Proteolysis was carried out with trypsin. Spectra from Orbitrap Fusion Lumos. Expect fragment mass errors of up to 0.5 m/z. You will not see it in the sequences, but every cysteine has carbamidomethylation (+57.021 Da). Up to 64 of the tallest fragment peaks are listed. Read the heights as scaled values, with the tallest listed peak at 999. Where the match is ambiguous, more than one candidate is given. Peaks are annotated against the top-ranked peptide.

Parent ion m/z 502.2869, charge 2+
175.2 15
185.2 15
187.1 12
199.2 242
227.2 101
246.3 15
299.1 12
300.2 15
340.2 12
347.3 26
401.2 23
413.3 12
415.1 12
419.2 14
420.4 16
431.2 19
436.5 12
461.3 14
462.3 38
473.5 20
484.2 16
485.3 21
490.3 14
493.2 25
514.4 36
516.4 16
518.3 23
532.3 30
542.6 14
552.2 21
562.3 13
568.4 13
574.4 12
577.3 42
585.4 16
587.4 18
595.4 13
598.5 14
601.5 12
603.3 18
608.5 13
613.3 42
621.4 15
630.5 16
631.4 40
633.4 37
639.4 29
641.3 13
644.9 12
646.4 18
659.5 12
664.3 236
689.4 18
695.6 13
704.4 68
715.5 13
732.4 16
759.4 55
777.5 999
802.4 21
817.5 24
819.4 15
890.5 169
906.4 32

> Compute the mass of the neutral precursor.
Result 1002.559 Da; calc: (m/z − 1.00728) × 2.

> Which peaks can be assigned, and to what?
y3 +TVK at 347.3, y4 +D at 462.3, y5 +D at 577.3, y6 +S at 664.3, y7 +L at 777.5, y8 +I at 890.5, b2 +II at 227.2, y7-H2O at 759.4, b6-H2O at 639.4, a2 at 199.2, a5 at 514.4

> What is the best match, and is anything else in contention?
IILSDDTVK, probability 0.99

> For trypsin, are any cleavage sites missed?
Missed sites: 0.

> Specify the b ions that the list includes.
b2.

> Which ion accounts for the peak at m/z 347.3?
Ion y3 is the peak at m/z 347.3: the last 3 residues (TVK), charge 1+.

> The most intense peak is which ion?
That's y7 at m/z 777.5, in other words the last 7 residues (LSDDTVK), charge 1+.